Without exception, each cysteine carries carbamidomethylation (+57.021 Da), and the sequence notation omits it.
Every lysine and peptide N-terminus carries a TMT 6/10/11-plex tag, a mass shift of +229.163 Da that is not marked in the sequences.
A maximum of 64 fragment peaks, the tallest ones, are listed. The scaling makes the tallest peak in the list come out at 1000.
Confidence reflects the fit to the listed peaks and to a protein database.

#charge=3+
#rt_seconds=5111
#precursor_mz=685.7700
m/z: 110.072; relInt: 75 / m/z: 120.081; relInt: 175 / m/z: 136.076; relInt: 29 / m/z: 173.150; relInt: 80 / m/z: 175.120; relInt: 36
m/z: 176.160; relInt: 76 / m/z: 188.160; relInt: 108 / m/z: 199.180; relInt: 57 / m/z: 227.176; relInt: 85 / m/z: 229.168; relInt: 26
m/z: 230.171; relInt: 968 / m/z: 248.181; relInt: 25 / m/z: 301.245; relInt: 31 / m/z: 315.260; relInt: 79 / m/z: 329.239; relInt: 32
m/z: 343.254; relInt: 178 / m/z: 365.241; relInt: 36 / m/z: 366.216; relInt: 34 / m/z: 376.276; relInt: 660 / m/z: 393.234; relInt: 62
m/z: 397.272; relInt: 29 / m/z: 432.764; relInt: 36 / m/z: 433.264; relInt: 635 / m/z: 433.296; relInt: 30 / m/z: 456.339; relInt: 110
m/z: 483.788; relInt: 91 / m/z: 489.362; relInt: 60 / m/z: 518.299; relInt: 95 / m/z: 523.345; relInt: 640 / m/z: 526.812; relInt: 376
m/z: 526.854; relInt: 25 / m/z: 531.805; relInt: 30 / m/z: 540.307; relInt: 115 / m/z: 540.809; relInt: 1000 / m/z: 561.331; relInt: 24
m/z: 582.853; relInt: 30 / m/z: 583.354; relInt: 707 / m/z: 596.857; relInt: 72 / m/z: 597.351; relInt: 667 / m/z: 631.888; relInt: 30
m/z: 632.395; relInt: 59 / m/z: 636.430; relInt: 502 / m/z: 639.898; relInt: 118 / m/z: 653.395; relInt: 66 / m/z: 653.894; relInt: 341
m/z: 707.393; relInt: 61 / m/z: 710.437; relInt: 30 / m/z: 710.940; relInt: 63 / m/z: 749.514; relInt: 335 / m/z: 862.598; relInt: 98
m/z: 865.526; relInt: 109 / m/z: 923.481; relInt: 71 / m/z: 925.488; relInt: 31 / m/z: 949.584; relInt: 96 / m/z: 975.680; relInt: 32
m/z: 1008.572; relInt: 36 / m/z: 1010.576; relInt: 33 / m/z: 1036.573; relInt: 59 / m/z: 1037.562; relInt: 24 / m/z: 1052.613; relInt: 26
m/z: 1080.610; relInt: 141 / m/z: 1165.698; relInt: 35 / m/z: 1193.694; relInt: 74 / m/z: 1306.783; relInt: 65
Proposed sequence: YKDTNLLILFK - 0.99
PTMs: only the fixed ones
Elemental formula: C90[13C]12H166N17[15N]3O23
Monoisotopic mass: 2054.2748 Da
Mass error: +6.5 ppm
Bond coverage: 9 of 10
Order not fixed by the main ion series: K2-D3
Peak assignments: 120.081 Imm-F; 136.076 Imm-Y; 199.180 internal LL-CO; 227.176 internal LL; 230.171 tag ion; 365.241 a1; 376.276 y1; 393.234 b1; 433.264 b3(2+); 483.788 b4(2+); 523.345 y2; 531.805 b5-H2O(2+); 540.809 b5(2+); 597.351 b6(2+); 636.430 y3; 653.894 b7(2+); 710.437 b8(2+); 749.514 y4; 862.598 y5; 865.526 b3; 975.680 y6; 1052.613 a5; 1080.610 b5; 1165.698 a6; 1193.694 b6; 1306.783 b7

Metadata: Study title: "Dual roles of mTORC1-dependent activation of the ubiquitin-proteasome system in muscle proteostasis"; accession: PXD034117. Taxonomy: Mus musculus. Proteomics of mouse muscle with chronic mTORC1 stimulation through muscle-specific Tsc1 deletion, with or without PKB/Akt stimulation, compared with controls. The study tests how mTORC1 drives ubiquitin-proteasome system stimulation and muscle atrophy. The sample: material: skeletal muscle. The protease used was trypsin. Analysis was carried out on Q Exactive HF.